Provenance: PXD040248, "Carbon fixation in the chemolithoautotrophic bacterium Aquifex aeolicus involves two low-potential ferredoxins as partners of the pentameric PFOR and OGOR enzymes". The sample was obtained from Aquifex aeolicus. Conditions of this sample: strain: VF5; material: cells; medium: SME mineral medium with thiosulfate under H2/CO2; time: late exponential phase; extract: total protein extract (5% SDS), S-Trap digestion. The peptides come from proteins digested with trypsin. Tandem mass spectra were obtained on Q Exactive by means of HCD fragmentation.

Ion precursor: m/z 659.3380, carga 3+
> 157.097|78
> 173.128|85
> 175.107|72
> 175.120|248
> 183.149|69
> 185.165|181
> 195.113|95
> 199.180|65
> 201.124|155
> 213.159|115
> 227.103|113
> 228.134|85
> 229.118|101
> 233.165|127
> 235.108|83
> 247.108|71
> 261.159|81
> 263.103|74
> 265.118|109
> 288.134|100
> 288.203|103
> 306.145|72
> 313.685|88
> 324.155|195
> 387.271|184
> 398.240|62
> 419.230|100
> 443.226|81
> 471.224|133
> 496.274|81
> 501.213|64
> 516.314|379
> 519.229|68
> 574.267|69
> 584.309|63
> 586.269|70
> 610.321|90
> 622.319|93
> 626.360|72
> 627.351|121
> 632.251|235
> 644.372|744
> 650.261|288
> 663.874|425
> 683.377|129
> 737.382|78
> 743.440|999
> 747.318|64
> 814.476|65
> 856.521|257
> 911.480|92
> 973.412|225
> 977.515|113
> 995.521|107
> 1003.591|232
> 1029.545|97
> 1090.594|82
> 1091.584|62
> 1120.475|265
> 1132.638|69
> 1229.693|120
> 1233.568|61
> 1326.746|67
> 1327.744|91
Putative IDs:
  VGGGM(+15.99)TMPPEFIVQEVLR (95%)
  VGGGMTM(+15.99)PPEFIVQEVLR (5%)
Chemical formula: C87H142N22O26S2; Monoisotopic mass: 1974.9907 Da; Precursor error: +0.7 ppm; Protein: Ferredoxin oxidoreductase alpha subunit (forA1, O67254); Protein positions: 377-394; Protein's organism: Aquifex aeolicus
Fragment annotation, assuming the first: 157.097 [b2] | 175.120 [y1] | 185.165 [internal IV-CO] | 195.113 [internal PP] | 201.124 [internal EV-CO] | 213.159 [internal IV] | 227.103 [internal PE] | 228.134 [internal VQ] | 229.118 [internal EV] | 233.165 [internal FI-CO] | 261.159 [internal FI] | 288.203 [y2] | 306.145 [internal PPE-H2O] | 313.685 [y5-H2O²⁺] | 324.155 [internal PPE] | 387.271 [y3] | 471.224 [internal PPEF] | 501.213 [b6-H2O] | 516.314 [y4] | 519.229 [b6] | 584.309 [internal PPEFI] | 586.269 [b7-CH4SO] | 626.360 [y5-H2O] | 627.351 [y5-NH3] | 632.251 [b7-H2O] | 644.372 [y5] | 650.261 [b7] | 663.874 [y11²⁺] | 683.377 [internal PPEFIV] | 743.440 [y6] | 747.318 [b8] | 856.521 [y7] | 973.412 [b10] | 1003.591 [y8] | 1120.475 [b11] | 1132.638 [y9] | 1229.693 [y10] | 1233.568 [b12] | 1326.746 [y11] | 1327.744 [y11 isotope]